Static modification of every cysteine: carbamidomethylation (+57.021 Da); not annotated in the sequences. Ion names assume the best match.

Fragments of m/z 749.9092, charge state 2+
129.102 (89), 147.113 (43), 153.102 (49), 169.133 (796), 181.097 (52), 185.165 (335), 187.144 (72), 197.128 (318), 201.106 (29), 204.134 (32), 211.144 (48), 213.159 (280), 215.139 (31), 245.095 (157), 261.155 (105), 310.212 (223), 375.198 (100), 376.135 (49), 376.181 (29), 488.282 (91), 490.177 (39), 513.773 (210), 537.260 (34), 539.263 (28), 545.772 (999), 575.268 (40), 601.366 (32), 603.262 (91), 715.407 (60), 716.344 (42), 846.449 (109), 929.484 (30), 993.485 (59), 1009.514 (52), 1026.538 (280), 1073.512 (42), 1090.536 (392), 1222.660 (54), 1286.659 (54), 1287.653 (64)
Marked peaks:
147.113,y1
204.134,y2
261.155,y3
375.198,y4
488.282,y5
601.366,y6
715.407,y7
846.449,y8
993.485,y9
1090.536,y10
545.772,y10++
1286.659,y12
213.159,b2
310.212,b3
129.102,y1-H2O
929.484,y9-CH4SO
1026.538,y10-CH4SO
1073.512,y10-NH3
513.773,y10-CH4SO++
537.260,y10-NH3++
1222.660,y12-CH4SO
185.165,a2
169.133,internal PV-CO
197.128,internal PV
211.144,internal LP
245.095,internal PM(ox)
376.135,internal PM(ox)M
490.177,internal PM(ox)MN
603.262,internal PM(ox)MNI
716.344,internal PM(ox)MNII
1287.653,y12 isotope
Best hit: VLPVPM(ox)MNIINGGK
Probability correct: 65%
Next best: VLPVPM(ox)MNILNGGK - 30%
The sequence fits with Ile and with Leu.

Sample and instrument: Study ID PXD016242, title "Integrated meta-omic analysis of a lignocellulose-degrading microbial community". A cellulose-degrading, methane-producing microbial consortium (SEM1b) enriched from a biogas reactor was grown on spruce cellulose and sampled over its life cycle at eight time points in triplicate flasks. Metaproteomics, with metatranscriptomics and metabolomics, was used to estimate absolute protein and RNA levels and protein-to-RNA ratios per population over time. Sample details: organism: SEM1b microbial consortium (Ruminiclostridium thermocellum, Coprothermobacter proteolyticus, Methanothermobacter thermautotrophicus and others); material: cells from culture; medium: spruce cellulose medium; time: 13 h. Digestion protease: trypsin. Note that the data were acquired on Q Exactive with HCD fragmentation.